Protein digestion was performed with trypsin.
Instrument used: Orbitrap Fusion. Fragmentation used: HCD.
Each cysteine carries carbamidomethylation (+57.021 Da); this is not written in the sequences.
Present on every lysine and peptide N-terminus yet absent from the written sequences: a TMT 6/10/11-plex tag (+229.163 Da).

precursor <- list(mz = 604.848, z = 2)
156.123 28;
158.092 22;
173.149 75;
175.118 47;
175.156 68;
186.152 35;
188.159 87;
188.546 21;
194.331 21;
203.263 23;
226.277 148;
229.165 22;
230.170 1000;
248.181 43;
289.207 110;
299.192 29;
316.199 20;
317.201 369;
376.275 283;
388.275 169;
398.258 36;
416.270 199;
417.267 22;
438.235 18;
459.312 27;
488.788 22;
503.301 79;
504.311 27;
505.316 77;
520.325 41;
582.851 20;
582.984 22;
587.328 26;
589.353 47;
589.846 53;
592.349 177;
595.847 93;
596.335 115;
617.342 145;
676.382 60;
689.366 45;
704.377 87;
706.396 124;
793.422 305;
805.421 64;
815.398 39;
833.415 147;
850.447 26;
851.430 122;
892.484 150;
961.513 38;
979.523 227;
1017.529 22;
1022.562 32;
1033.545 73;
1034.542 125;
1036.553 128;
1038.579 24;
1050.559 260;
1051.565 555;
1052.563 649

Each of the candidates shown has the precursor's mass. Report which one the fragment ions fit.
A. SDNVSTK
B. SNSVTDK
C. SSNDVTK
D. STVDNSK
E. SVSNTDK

Answer: E, SVSNTDK.

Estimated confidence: almost certain, 98%
Peak labels:
- 376.28: y1
- 592.35: y3
- 706.40: y4
- 793.42: y5
- 892.48: y6
- 317.20: b1
- 416.27: b2
- 503.30: b3
- 617.34: b4
- 833.42: b6
- 689.37: y4-NH3
- 438.24: y6-NH3++
- 398.26: b2-H2O
- 289.21: a1
- 388.28: a2
- 589.35: a4
- 805.42: a6
- 596.34: parent-NH3++
- 230.17: whole tag